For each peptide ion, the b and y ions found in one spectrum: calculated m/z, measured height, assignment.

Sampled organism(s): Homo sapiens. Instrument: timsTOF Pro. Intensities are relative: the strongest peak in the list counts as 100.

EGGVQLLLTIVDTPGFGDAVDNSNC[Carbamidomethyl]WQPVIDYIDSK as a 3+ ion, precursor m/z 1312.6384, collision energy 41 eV
349.17 63 y3
471.22 67 b5
625.32 83 y5
697.39 65 b7
740.35 25 y6
810.47 28 b8
853.43 100 y7
862.90 61 y14++
1024.60 24 b10
1049.55 80 y9
1123.67 28 b11
1148.51 31 y20++
1177.61 93 y10
1299.08 53 y23++

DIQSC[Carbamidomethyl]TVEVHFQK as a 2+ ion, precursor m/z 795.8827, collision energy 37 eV
229.12 74 b2
357.18 21 b3
422.24 76 y3
444.21 45 b4
559.30 69 y4
658.37 100 y5
705.29 100 b6
787.41 67 y6
804.36 62 b7
886.48 62 y7
987.53 47 y8
1032.47 36 b9
1147.56 15 y9
1169.53 60 b10
1234.59 45 y10

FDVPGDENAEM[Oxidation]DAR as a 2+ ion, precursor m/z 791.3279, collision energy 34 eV
246.16 67 y2
263.10 100 b2
361.18 47 y3
362.17 71 b3
459.22 69 b4
508.22 67 y4
516.25 75 b5
631.27 42 b6
637.26 60 y5
708.30 52 y6
760.31 54 b7
822.34 35 y7
945.39 51 b9
951.38 91 y8
1066.41 15 y9
1074.44 32 b10
1123.43 61 y10
1220.48 54 y11
1221.47 82 b11
1319.55 61 y12

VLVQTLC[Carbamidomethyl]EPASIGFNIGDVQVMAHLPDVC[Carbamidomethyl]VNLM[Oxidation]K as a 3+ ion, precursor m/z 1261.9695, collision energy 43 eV
654.42 30 b6
814.45 93 b7
943.49 62 b8
1078.04 100 y19++
1111.58 56 b10
1290.65 11 b24++